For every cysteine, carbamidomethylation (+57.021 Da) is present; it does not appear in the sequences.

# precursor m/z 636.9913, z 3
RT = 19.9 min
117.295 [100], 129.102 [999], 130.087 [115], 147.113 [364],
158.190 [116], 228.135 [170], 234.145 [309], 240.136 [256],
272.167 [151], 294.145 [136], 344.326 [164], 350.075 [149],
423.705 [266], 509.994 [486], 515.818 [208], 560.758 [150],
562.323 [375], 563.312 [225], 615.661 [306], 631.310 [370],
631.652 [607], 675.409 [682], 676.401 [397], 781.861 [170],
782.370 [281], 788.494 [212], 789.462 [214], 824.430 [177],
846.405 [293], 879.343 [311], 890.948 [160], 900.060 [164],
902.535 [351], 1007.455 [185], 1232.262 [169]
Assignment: KEM[+15.9949]TN[+0.9840]EEKNIITNLSK
Confidence in the match: 0.90
Calculated mass: 1907.9510 Da; Precursor error: +0.6 ppm
Assigned peaks:
129.102: y1-H2O
130.087: y1-NH3
147.113: y1
228.135: internal NI
234.145: y2
240.136: b2-H2O
515.818: y9 2+
562.323: y5
615.661: p-CH4SO 3+
631.310: p-NH3 3+
675.409: y6
788.494: y7
879.343: b7
890.948: y15 2+
902.535: y8
1007.455: b8

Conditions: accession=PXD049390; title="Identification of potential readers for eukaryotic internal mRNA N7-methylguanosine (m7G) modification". Organism: Homo sapiens. Conditions of this sample: strain: HepG2; material: cell lysate; extract: biotinylated RNA probe streptavidin pull-down; fraction: gel band 03. For digestion, trypsin was used. The mass spectrometer used for acquisition was Orbitrap Fusion Lumos.